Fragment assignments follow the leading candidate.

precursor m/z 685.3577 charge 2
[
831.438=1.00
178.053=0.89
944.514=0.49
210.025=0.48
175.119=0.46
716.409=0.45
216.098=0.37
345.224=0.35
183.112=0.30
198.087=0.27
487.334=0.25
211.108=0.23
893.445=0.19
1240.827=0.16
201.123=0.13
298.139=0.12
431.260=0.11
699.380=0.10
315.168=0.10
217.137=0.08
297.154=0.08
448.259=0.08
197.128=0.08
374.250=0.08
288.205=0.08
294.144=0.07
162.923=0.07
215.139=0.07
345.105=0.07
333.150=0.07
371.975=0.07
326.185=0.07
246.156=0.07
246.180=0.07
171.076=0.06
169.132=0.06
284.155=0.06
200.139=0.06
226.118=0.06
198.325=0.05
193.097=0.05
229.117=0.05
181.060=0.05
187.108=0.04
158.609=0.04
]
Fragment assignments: 175.12 (y1) | 246.16 (y2) | 374.25 (y3) | 487.33 (y4) | 716.41 (y6) | 831.44 (y7) | 944.51 (y8) | 211.11 (b2) | 298.14 (b3) | 699.38 (y6-NH3) | 193.10 (b2-H2O) | 183.11 (a2) | 187.11 (int. VS) | 198.09 (int. SQ-H2O) | 200.14 (int. KA) | 201.12 (int. ID-CO) | 216.10 (int. SQ) | 229.12 (int. ID) | 297.15 (int. VSQ-H2O) | 315.17 (int. VSQ) | 345.11 (int. DND)
Sequences that fit:
1) [-17.0265]-QVSQIDNDLKAR, very high
Calculated mass: 1368.6997 Da | Precursor error: +0.8 ppm | Intensity explained: 59% | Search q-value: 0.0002 | Stretches of unproven order: Q1-V2, N7-D8

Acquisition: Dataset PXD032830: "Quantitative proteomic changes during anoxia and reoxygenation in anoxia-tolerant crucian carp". Conditions of this sample: organism: Carassius carassius. Digestion protease: trypsin. MS instrument: Q Exactive.